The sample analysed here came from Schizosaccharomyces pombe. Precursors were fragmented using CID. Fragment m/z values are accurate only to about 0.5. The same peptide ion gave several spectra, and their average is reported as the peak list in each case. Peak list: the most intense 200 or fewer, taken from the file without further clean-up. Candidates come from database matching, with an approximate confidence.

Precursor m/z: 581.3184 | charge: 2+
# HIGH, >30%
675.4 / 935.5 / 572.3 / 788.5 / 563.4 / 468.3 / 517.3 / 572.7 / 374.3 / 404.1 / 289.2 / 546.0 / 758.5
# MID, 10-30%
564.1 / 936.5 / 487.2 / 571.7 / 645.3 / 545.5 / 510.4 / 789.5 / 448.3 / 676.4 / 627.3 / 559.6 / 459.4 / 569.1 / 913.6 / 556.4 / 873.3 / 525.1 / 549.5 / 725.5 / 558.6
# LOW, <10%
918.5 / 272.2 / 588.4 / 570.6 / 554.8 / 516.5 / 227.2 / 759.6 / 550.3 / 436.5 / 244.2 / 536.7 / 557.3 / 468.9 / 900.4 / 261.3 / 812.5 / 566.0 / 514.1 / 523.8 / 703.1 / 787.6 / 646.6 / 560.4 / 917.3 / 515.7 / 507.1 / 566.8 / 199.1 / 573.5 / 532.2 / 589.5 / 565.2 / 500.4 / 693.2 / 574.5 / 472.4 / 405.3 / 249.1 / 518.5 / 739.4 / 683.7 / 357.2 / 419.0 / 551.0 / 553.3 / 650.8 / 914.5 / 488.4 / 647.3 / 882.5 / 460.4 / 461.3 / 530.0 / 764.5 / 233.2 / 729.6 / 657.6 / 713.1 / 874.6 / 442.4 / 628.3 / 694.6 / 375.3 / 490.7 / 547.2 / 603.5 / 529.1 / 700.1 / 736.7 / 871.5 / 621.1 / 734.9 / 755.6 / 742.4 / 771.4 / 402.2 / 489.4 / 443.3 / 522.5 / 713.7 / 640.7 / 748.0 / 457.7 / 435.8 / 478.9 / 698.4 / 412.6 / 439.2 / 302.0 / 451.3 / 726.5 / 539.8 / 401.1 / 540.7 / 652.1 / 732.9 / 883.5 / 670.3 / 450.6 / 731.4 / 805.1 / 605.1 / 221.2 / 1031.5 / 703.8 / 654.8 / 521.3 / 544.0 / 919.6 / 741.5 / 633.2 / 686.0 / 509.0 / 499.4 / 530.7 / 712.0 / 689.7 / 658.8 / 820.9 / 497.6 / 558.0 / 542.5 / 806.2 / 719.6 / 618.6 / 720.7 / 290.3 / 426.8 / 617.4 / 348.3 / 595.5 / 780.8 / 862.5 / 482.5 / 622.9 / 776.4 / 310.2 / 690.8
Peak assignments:
227.2	b2
272.2	y2-NH3
289.2	y2
374.3	b3
375.3	b3 iso1
404.1	y3
405.3	y3 iso1
459.4	a4 or y8-H2O^2+
468.3	y8^2+
487.2	b4
488.4	b4 iso1
517.3	y4
525.1	y9^2+
556.4	b5-H2O
572.3	p-H2O^2+
588.4	y5
627.3	b6-H2O
628.3	b6-H2O iso1
645.3	b6
675.4	y6
676.4	y6 iso1
758.5	b7
759.6	b7 iso1
788.5	y7
789.5	y7 iso1
918.5	y8-NH3
919.6	y8-NH3 iso1
935.5	y8
936.5	y8 iso1
Peptide matches:
1. LIM[+15.9949]ISAIDNR (high, 99%)
Backbone bonds with an ion: 8 of 9
Residues whose order the peaks leave open: N9-R10